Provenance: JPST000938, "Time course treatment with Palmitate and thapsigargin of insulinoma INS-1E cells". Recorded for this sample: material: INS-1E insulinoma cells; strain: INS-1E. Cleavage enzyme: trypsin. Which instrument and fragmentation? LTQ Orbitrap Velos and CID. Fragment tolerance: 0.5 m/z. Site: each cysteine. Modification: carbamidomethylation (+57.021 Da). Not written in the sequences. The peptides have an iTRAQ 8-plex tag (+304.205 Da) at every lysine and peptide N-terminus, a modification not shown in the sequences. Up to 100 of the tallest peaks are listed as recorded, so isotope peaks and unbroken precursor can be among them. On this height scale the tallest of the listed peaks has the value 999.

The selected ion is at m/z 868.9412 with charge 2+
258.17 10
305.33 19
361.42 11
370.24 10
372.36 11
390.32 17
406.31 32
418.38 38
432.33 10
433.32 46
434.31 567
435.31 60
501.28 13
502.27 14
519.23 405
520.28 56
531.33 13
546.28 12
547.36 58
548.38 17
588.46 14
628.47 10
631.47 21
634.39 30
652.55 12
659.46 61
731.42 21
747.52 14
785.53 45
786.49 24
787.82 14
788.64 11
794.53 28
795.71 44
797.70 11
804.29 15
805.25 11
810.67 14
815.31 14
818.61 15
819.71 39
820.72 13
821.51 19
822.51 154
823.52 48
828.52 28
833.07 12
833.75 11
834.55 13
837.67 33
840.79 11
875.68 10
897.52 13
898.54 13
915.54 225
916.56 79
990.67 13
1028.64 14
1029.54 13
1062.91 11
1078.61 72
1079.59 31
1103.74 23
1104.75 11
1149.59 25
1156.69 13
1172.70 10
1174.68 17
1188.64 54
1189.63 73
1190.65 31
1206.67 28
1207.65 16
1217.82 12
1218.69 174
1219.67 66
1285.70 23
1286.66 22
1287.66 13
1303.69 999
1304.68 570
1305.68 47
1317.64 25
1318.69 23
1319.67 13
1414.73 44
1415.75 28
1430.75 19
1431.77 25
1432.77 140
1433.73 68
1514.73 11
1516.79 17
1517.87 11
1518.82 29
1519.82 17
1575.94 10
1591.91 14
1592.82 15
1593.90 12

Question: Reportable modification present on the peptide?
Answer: The answer is no.

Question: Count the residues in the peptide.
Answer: A total of 13 residues.

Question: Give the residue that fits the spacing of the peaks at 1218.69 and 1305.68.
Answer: The distance between the peaks is 86.99, which fits the residue mass of serine (S), 87.03.

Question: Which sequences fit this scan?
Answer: EPGAYPALDSRQE
ID confidence: high

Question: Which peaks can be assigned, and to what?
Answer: a1 (406.31), b1 (434.31), b1+i (435.31), y4 (519.23), y4+i (520.28), a4 (631.47), y5 (634.39), b4 (659.46), b11^2 (731.42), a5 (794.53), b5 (822.51), b5+i (823.52), y8 (915.54), y8+i (916.56), y9 (1078.61), y9+i (1079.59), b8 (1103.74), b8+i (1104.75), y10 (1149.59), y11-H2O (1188.64), y11-NH3 (1189.63), y11 (1206.67), y11+i (1207.65), b9 (1218.69), b9+i (1219.67), y12-H2O (1285.70), y12 (1303.69), y12+i (1304.68), b10 (1305.68)